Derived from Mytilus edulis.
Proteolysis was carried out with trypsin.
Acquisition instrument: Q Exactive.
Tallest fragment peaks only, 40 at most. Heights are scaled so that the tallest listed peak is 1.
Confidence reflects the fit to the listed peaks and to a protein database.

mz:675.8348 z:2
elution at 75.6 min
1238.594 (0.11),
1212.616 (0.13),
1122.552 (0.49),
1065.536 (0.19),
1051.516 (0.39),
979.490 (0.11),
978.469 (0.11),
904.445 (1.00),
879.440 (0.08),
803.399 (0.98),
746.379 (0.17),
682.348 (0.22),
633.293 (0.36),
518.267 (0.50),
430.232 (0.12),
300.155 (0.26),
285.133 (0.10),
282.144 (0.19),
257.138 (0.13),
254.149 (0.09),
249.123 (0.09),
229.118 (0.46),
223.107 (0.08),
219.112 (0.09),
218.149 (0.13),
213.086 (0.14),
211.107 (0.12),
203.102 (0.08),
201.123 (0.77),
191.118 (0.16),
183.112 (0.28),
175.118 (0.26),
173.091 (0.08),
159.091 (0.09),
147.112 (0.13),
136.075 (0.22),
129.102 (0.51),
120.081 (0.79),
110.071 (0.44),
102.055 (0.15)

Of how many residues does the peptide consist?
Number of residues: 13.

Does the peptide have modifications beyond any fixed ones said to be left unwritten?
Nope.

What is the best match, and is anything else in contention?
EVAFTGLDSAGQR
Confidence in the match: almost certain

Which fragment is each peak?
y9 (904.445), y8 (803.399), immonium F (120.081), a2 (201.123), y5 (518.267), y11 (1122.552), b2 (229.118), y10 (1051.516), y6 (633.293), y1 (175.118), b3 (300.155), b3-H2O (282.144), y7 (746.379), int. AF-CO (191.118), a1 (102.055), b2-H2O (211.107), int. AF (219.112), int. FT (249.123)

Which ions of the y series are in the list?
y1, y5, y6, y7, y8, y9, y10 and y11.